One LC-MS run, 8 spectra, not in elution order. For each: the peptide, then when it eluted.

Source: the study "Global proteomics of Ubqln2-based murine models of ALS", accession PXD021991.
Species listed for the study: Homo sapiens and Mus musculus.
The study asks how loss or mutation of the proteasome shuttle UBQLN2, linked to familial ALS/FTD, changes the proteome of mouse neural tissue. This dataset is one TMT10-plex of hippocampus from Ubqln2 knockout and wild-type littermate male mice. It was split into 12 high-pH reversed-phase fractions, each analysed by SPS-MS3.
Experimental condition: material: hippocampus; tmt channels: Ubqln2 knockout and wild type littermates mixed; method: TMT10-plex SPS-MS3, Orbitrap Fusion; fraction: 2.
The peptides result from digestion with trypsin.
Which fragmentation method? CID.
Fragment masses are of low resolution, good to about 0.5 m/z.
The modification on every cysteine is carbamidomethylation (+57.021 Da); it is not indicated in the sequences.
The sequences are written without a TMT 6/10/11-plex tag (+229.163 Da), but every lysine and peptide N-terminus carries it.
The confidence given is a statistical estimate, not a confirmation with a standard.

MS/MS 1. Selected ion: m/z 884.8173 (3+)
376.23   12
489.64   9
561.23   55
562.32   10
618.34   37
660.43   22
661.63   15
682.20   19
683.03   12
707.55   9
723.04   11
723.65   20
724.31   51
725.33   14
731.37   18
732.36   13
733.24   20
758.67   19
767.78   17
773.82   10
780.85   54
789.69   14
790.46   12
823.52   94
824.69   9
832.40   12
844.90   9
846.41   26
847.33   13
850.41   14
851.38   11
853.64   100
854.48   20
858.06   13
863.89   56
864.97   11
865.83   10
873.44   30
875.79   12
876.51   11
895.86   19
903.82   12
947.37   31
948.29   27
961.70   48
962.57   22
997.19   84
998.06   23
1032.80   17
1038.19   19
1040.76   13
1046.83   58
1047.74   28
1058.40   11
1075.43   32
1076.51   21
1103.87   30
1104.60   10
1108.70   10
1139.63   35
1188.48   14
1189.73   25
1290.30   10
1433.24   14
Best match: LELHQQEQQTLQTDAVNAK
Match probability: 99%
Fragment matches: y(1) (376.23); b(6)++ (489.64); y(3) (561.23); y(3) isotope (562.32); b(8)++ (618.34); y(4) (660.43); b(9)++ (682.20); y(5) (731.37); b(10)++ (733.24); y(12)++ (773.82); b(11)++ (789.69); b(5)-H2O (832.40); y(6) (846.41); y(6) isotope (847.33); b(5) (850.41); b(12)++ (853.64); b(13)++ (903.82); y(7) (947.37); b(14)++ (961.70); b(15)++ (997.19); b(16)++ (1046.83); y(8)-NH3 (1058.40); y(8) (1075.43); y(8) isotope (1076.51); b(17)++ (1103.87); y(9) (1188.48)
Recorded at 63.4 min

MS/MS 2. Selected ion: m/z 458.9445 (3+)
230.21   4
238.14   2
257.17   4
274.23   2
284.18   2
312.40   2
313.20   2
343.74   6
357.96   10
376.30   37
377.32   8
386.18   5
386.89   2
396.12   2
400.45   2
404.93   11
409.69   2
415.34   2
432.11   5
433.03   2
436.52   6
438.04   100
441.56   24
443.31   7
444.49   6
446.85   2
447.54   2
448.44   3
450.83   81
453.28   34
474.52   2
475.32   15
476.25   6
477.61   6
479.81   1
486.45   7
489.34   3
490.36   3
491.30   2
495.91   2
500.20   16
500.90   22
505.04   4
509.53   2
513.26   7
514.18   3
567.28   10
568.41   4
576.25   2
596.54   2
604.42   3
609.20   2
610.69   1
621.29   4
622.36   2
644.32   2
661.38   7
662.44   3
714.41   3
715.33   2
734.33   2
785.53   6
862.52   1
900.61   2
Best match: HSLFGEVK
Match probability: 99%
Fragment matches: b(4)++ (357.96); y(1) (376.30); y(1) isotope (377.32); b(5)++ (386.18); y(5)++ (404.93); b(6)-H2O++ (441.56); b(6)++ (450.83); prec-H2O+++ (453.28); y(2) (475.32); y(2) isotope (476.25); b(7)++ (500.20); b(3) (567.28); b(3) isotope (568.41); y(3) (604.42); y(4) (661.38); y(4) isotope (662.44); b(4) (714.41); b(6) (900.61)
Recorded at 47.1 min

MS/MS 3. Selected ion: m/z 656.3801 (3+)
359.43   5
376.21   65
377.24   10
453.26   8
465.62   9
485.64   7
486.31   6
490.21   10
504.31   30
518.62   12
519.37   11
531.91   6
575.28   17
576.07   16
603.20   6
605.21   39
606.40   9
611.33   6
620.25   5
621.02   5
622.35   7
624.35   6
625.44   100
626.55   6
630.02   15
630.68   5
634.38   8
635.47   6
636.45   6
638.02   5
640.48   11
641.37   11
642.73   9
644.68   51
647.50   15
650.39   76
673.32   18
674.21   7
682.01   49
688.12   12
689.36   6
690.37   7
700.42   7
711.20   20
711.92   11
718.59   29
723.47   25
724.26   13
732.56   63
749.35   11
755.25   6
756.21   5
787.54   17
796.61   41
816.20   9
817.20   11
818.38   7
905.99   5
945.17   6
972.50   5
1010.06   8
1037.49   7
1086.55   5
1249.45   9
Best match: LGLQTTENYLTQK
Match probability: 99%
Fragment matches: y(1) (376.21); y(1) isotope (377.24); y(2)-H2O (486.31); y(2) (504.31); y(3) (605.21); y(3) isotope (606.40); b(4)-NH3 (624.35); b(9)++ (625.44); b(4) (641.37); prec-H2O+++ (650.39); b(10)++ (682.01); y(4)-H2O (700.42); b(11)-H2O++ (723.47); b(11)++ (732.56); b(12)-H2O++ (787.54); b(12)++ (796.61); b(7) (972.50); b(8) (1086.55)
Recorded at 95.7 min

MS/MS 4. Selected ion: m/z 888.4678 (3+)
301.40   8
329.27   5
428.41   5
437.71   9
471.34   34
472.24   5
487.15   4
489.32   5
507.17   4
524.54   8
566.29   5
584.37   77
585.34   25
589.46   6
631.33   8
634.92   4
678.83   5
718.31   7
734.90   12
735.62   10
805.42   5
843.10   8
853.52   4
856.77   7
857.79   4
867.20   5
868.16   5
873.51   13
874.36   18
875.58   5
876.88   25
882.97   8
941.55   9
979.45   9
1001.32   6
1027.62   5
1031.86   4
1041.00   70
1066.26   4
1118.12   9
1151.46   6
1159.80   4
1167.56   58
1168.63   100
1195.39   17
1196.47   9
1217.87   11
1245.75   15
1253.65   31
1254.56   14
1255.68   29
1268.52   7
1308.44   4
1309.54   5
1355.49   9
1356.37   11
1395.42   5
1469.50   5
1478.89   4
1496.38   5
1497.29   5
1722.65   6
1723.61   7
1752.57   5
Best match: VTGGSSSSSSELSTPEKPPSQR
Match probability: 99%
Fragment matches: b(1) (329.27); y(6)++ (471.34); y(5)-H2O (566.29); y(5) (584.37); y(5) isotope (585.34); b(11)-H2O++ (589.46); b(5) (631.33); y(9)++ (634.92); b(6) (718.31); y(11)++ (734.90); b(7) (805.42); y(13)++ (843.10); b(8)-H2O (874.36); y(6) (941.55); b(9) (979.45); b(17)++ (1041.00); b(10) (1066.26); y(8) (1167.56); b(11) (1195.39); b(11) isotope (1196.47); y(9) (1268.52); b(12) (1308.44); y(10) (1355.49); b(16) (1722.65); b(16) isotope (1723.61)
Recorded at 32.2 min

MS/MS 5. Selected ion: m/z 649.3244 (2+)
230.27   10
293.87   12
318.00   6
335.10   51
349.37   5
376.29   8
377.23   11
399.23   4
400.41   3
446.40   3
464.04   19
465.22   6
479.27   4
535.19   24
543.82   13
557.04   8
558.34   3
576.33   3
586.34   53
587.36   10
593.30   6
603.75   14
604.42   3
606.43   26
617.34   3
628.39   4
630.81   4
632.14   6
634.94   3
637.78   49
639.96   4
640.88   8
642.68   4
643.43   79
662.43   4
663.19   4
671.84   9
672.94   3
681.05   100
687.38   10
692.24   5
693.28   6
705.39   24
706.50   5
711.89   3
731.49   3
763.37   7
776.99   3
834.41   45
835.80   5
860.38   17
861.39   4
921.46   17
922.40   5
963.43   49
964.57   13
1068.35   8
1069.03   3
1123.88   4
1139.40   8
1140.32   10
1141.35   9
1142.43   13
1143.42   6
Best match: FSAAVEECR
Match probability: 99%
Fragment matches: y(2)-NH3 (318.00); y(2) (335.10); a(1) (349.37); b(1) (377.23); y(3) or b(2) (464.04); b(3) (535.19); y(4) (593.30); b(4) (606.43); b(5)-H2O (687.38); y(5) (692.24); b(5) (705.39); b(5) isotope (706.50); y(6) (763.37); y(7) or b(6) (834.41); y(8) (921.46); y(8) isotope (922.40); b(7) (963.43); b(7) isotope (964.57)
Recorded at 28.4 min

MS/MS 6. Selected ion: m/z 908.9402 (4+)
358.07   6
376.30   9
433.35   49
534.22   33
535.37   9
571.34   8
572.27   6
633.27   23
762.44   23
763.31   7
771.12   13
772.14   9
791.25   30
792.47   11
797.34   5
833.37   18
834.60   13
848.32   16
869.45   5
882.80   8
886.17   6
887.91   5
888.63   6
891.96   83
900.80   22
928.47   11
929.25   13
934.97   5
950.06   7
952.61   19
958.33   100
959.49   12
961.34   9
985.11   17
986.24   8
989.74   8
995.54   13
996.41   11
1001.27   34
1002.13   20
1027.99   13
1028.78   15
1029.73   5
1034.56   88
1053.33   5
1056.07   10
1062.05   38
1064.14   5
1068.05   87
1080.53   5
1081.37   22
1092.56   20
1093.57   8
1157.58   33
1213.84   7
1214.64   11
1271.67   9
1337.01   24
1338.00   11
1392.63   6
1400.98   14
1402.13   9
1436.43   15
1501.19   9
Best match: CTAGEILSHPWVSDDASQENNMQAEVTGK
Match probability: 99%
Fragment matches: y(1)-H2O (358.07); y(1) (376.30); y(2) (433.35); y(3) or a(3) (534.22); y(4) (633.27); y(5) (762.44); y(5) isotope (763.31); y(6) (833.37); b(14)-H2O++ (882.80); b(14)++ (891.96); y(7) (961.34); b(16)++ (985.11); b(17)++ (1028.78); y(8) or b(18)++ (1092.56); b(20)++ (1213.84); b(22)++ (1337.01); b(23)++ (1400.98); b(24)++ (1436.43)
Recorded at 101.9 min

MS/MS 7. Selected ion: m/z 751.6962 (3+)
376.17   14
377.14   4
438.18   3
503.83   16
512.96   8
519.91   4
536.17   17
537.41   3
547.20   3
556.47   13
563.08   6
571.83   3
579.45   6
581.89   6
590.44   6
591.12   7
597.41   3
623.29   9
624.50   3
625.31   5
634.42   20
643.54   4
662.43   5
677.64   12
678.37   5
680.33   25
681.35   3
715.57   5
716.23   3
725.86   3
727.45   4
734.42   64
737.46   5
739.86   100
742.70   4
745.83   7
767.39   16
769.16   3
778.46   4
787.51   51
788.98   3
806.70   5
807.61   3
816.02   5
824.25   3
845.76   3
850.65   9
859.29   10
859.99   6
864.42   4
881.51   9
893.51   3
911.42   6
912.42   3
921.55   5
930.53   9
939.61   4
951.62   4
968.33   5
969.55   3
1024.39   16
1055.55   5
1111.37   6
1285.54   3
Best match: DAYGTSSLSSSSNSGSCK
Match probability: 99%
Fragment matches: y(1) (376.17); y(1) isotope (377.14); b(8)++ (512.96); y(2) (536.17); b(9)++ (556.47); y(9)++ (571.83); b(3) (579.45); y(3) (623.29); b(11)-H2O++ (634.42); b(12)-H2O++ (677.64); y(4) (680.33); y(4) isotope (681.35); b(5) (737.46); y(5) (767.39); b(14)++ (787.51); b(15)++ (816.02); b(6) (824.25); b(16)-H2O++ (850.65); b(16)++ (859.29); y(6) (881.51); b(7) (911.42); b(7) isotope (912.42); b(17)-H2O++ (930.53); y(7) (968.33); b(8) (1024.39); y(8) (1055.55); b(9) (1111.37); b(11) (1285.54)
Recorded at 24.4 min

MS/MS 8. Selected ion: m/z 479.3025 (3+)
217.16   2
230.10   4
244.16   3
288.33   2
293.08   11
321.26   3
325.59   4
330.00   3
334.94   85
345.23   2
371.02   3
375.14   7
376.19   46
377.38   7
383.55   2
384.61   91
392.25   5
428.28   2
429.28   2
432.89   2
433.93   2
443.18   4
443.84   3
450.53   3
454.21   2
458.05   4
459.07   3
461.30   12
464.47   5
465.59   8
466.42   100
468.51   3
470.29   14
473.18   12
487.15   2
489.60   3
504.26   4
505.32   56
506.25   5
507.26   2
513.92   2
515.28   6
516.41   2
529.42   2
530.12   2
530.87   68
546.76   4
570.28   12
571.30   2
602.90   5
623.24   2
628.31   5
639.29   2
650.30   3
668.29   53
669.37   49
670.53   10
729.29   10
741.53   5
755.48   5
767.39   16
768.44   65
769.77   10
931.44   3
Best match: VQIVVYEK
Match probability: 99%
Fragment matches: b(4)++ or y(3)++ (334.94); y(1) (376.19); y(1) isotope (377.38); b(5)++ or y(4)++ (384.61); b(6)++ (466.42); prec-H2O+++ (473.18); y(2) (505.32); y(2) isotope (506.25); b(7)++ (530.87); b(3) (570.28); b(3) isotope (571.30); y(3)-H2O (650.30); y(3) (668.29); y(4) (767.39); b(5) (768.44); b(6) (931.44)
Recorded at 77.2 min